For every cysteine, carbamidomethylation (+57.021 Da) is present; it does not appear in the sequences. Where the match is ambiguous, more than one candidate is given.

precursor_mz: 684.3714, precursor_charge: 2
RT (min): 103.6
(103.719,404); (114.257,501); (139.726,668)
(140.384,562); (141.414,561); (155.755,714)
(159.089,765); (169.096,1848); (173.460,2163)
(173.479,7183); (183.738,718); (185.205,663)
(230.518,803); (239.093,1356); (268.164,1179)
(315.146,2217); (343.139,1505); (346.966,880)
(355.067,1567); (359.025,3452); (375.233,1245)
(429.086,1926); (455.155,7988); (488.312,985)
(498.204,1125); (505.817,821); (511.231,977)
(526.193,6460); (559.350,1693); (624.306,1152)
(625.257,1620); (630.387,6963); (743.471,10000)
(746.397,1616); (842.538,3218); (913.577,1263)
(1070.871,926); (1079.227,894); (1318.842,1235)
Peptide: [Gln->pyro-Glu]-QMDPAVIAAIISR
Confidence: firm
Not ruled out: -
Mods: cyclisation to pyroglutamate on the N-terminus | Formula: C60H102N16O18S | Precursor error: +0.3 ppm | Share of listed intensity explained: 55% | Cleavages seen: 8 of 12 | Observed mass: 1366.728 Da
Assigned peaks: 743.471 = y7+, 455.155 = b4+, 630.387 = y6+, 526.193 = b5+, 842.538 = y8+, 169.096 = internal PA, 559.350 = y5+, 625.257 = b6+, 913.577 = y9+, 375.233 = y3+, 268.164 = internal PAV, 488.312 = y4+, 505.817 = y10++

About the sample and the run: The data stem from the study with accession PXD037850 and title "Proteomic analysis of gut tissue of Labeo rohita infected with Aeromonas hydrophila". Source organism: Labeo rohita. The digesting enzyme was trypsin. Mass spectrometer: Orbitrap Fusion. Fragmentation method: HCD.